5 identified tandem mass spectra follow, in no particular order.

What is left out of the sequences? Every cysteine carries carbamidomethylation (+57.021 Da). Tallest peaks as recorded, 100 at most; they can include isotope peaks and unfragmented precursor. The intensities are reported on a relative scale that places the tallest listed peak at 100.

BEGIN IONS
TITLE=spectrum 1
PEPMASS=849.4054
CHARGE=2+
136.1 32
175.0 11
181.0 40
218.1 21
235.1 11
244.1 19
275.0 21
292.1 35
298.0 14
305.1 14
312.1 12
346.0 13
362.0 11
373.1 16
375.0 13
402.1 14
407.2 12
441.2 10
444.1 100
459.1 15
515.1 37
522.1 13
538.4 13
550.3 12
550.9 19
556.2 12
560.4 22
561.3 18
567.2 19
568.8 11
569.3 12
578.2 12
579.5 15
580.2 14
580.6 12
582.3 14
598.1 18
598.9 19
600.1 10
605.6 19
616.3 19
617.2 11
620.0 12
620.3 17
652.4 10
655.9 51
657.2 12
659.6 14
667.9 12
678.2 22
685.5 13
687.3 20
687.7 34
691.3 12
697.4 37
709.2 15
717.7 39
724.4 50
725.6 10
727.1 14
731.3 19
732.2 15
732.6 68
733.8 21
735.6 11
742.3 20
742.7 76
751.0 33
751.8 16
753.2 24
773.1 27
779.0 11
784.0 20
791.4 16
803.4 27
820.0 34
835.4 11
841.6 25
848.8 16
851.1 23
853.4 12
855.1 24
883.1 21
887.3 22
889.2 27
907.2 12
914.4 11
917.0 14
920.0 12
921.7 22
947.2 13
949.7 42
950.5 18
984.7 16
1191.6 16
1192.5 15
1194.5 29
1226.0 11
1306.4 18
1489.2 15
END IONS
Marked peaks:
ion	m/z
y(2) +AK	218.1
y(4) +PE	444.1
y(6) +GD	616.3
b(2) +YQ	292.1
b(6)	678.2
b(7) +L	791.4
b(2)-NH3	275.0
b(3)-H2O	375.0
Likeliest peptide: YQTLGDLYQGDPEAK [very strong]
Matched intensity: 12%; Species: Trichodesmium erythraeum; Order not shown by the fragments: Y1-Q2, T3-D6, Y8-Q9, G10-D11, P12-E13, A14-K15

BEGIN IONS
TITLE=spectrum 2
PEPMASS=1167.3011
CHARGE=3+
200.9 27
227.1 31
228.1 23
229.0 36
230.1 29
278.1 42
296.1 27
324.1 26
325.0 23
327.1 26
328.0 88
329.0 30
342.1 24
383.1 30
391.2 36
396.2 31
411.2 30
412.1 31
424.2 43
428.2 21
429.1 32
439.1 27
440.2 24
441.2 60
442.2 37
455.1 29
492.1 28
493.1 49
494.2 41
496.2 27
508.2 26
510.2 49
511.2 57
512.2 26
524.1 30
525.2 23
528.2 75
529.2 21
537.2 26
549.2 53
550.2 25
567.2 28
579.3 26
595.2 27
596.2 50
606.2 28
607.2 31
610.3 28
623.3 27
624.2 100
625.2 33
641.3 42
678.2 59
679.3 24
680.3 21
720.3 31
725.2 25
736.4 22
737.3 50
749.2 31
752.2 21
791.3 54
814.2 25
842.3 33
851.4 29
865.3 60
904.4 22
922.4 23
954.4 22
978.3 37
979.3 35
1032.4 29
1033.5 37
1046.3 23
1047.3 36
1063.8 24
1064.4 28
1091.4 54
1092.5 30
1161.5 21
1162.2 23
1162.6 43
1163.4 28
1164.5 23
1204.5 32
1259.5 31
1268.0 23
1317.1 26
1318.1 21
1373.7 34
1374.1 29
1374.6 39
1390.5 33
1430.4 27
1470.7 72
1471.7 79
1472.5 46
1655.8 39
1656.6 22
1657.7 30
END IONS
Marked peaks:
ion	m/z
y(2) +MK	278.1
y(3) +I	391.2
y(4) +T	492.1
y(5) +G	549.2
y(6) +E	678.2
y(7) +I	791.3
y(7)^2	396.2
y(8) +L	904.4
y(10) +GA	1032.4
y(13) +LVE	1373.7
y(14) +P	1470.7
y(16) +GQ	1655.8
y(24)^2	1268.0
y(25)^2 +V	1317.1
y(26)^2 +L	1374.1
y(27)^2 +L	1430.4
b(2) +IS	200.9
b(4) +IN	428.2
b(6) +NV	641.3
b(20)^2	1064.4
b(3)-H2O	296.1
b(4)-NH3	411.2
b(6)-H2O	623.3
b(7)-NH3	737.3
b(7)-H2O or y(14)^2	736.4
y(5) 13C	550.2
y(6) 13C	679.3
y(14) 13C	1471.7
y(16) 13C	1656.6
Likeliest peptide: ISINNVLLVQNDGDVHIGQPLVEGALIEGTIMK [very strong]
Matched intensity: 30%; Species: Trichodesmium erythraeum; Order not shown by the fragments: I1-S2, I3-N4, N5-V6, Q10-I17, G18-Q19, L21-E23, G24-A25, M32-K33

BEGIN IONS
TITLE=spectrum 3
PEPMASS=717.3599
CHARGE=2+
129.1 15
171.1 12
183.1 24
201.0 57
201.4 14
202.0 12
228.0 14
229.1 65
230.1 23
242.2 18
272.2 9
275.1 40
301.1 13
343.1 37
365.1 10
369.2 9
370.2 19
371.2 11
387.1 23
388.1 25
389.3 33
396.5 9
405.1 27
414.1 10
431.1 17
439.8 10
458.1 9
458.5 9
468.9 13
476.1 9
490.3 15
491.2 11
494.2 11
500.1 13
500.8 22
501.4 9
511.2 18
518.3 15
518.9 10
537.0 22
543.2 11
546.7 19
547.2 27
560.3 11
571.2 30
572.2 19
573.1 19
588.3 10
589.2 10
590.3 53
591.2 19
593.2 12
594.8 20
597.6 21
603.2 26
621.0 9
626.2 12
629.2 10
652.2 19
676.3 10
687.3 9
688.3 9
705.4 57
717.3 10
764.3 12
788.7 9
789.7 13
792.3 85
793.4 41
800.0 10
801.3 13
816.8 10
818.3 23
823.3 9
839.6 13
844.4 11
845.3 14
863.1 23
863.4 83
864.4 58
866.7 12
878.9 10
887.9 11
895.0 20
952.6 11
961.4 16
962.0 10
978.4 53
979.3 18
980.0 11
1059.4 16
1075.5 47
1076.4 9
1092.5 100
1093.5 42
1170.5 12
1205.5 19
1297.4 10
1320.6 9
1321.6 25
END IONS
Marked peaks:
ion	m/z
y(2) +KK	275.1
y(5) +SDL	590.3
y(6) +D	705.4
y(7) +S	792.3
y(8) +A	863.4
y(9) +D	978.4
y(10) +N	1092.5
y(10)^2	546.7
y(11) +I	1205.5
y(12) +D	1320.6
b(2) +ID	229.1
b(5) +IND	571.2
b(8) +ASD	844.4
y(1)-H2O	129.1
y(6)-H2O	687.3
y(9)-NH3	961.4
y(10)-NH3	1075.5
a(2)	201.0
a(5)	543.2
y(5) 13C	591.2
y(7) 13C	793.4
y(8) 13C	864.4
y(9) 13C	979.3
y(10)-NH3 13C	1076.4
y(10) 13C	1093.5
Likeliest peptide: IDINDASDSDLKK [very strong]
Matched intensity: 46%; Species: Trichodesmium erythraeum; Order not shown by the fragments: S9-L11

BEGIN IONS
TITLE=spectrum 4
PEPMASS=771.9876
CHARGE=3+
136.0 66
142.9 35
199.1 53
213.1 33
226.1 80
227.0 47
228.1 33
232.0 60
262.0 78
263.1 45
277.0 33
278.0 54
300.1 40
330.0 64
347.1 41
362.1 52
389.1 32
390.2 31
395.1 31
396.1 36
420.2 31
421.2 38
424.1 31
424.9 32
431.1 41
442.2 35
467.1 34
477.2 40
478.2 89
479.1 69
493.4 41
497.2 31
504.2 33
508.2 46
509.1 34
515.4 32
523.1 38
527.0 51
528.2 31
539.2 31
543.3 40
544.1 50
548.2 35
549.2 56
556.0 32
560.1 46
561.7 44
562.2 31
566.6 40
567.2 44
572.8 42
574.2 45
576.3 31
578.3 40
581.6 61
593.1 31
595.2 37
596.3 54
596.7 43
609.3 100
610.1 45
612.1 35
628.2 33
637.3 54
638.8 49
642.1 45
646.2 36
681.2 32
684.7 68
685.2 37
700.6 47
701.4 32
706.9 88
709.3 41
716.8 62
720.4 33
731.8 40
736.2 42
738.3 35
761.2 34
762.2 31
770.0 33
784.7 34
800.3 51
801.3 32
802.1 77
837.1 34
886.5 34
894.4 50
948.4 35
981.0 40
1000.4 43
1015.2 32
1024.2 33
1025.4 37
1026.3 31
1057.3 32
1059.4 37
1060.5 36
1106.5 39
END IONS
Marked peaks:
ion	m/z
y(2) +DK	262.0
y(4) +FV	508.2
y(5) +T	609.3
y(6) +E	738.3
y(8) +DF	1000.4
y(9)^2 +M(+15.99)	574.2
b(2) +YN	278.0
b(6)	681.2
imm(Y)	136.0
y(5) 13C	610.1
Likeliest peptide: YNQTSSQNEDM(+15.99)DFETFVDK [strong]
Matched intensity: 13%; Species: Trichodesmium erythraeum; Order not shown by the fragments: Y1-N2, Q3-S6, Q7-D10, D12-F13, F16-V17, D18-K19

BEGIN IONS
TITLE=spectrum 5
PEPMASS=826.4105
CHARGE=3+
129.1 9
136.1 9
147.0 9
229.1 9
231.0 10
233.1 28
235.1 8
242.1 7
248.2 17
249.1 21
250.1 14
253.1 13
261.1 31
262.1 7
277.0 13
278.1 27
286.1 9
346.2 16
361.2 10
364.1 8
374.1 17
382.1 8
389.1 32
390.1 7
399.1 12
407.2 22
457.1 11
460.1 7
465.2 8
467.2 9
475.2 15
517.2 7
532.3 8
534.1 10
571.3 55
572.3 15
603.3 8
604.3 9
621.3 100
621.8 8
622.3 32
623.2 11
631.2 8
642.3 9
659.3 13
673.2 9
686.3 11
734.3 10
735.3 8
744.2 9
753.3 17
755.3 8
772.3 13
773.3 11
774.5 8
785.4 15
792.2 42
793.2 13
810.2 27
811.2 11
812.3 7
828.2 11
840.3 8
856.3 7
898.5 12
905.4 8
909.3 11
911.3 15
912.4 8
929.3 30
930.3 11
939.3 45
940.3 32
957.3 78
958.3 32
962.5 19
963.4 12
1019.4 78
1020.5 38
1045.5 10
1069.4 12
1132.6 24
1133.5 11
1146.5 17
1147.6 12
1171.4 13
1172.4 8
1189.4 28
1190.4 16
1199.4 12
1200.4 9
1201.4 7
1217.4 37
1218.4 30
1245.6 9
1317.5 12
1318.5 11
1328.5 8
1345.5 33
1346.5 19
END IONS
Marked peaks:
ion	m/z
y(1) +K	147.0
y(2) +T	248.2
y(3) +I	361.2
y(5) +PY	621.3
y(6) +L	734.3
y(8) +GN	905.4
y(9) +G	962.5
y(10) +G	1019.4
y(11) +I	1132.6
b(2) +EF	277.0
b(6)	810.2
b(7) +F	957.3
b(9) +PY	1217.4
b(10) +Q	1345.5
b(10)^2	673.2
y(2)-NH3	231.0
y(5)-H2O	603.3
y(5)-NH3	604.3
y(12)-H2O^2	621.8
b(6)-H2O	792.2
b(7)-H2O	939.3
a(2)	249.1
a(7) or b(16)^2	929.3
imm(Y)	136.1
b(6) 13C	811.2
b(7)-H2O 13C	940.3
b(7) 13C	958.3
y(9) 13C	963.4
y(10) 13C	1020.5
y(11) 13C	1133.5
b(9) 13C	1218.4
b(10) 13C	1346.5
Likeliest peptide: EFFDRDFPYQIGGGNLPYITK [very strong]
Matched intensity: 48%; Species: Trichodesmium erythraeum; Order not shown by the fragments: E1-F2, F3-D6, P8-Y9, G14-N15, P17-Y18

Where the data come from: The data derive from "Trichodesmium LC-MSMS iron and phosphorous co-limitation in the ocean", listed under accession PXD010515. The sample comes from Trichodesmium erythraeum IMS101. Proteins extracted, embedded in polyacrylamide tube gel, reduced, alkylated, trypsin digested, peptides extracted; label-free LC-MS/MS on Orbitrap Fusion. Sample details: strain: IMS101. enzyme=trypsin. The mass spectrometer used for acquisition was Orbitrap Fusion. Low-resolution MS/MS; allow 0.5 m/z on fragment masses.